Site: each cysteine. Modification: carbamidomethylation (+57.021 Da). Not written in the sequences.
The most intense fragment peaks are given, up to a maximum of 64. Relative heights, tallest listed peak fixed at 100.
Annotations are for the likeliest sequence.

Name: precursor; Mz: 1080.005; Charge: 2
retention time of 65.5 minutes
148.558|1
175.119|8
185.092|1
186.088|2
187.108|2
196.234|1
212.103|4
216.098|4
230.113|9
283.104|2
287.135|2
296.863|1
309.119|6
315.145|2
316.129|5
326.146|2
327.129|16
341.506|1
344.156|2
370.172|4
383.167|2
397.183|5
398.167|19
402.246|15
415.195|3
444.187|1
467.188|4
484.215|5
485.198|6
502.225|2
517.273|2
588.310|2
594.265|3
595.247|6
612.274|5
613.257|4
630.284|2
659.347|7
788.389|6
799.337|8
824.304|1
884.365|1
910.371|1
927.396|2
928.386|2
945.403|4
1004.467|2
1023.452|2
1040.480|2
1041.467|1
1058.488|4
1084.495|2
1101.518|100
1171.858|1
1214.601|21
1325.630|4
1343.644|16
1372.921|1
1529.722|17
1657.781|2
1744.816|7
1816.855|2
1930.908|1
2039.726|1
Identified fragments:
mz,ion
175.119,y1 +R
402.246,y3 +QV
517.273,y4 +D
588.310,y5 +A
659.347,y6 +A
788.389,y7 +E
1004.467,y9 +SE
1101.518,y10 +P
1214.601,y11 +I
1343.644,y12 +E
1529.722,y13 +W
1657.781,y14 +Q
1744.816,y15 +S
230.113,b2 +QT
344.156,b3 +N
415.195,b4 +A
502.225,b5 +S
630.284,b6 +Q
945.403,b8 +WE
1058.488,b9 +I
1084.495,y10-NH3
1325.630,y12-H2O
212.103,b2-H2O
326.146,b3-H2O
327.129,b3-NH3
397.183,b4-H2O
398.167,b4-NH3
484.215,b5-H2O
485.198,b5-NH3
612.274,b6-H2O
613.257,b6-NH3
799.337,b7-NH3
927.396,b8-H2O
928.386,b8-NH3
1040.480,b9-H2O
1041.467,b9-NH3
185.092,int PS
186.088,int NA
216.098,int TN
287.135,int TNA
315.145,int QW
316.129,int WE
444.187,int QWE
Best candidate: QTNASQWEIPSEEAADQVR
ID confidence: 0.99
Mods: none; Theoretical neutral mass: 2157.9927 Da; Backbone bonds with an ion: 15 of 18; Observed mass: 2157.995 Da

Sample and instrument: The peptides come from proteins digested with trypsin. Data acquired on Q Exactive.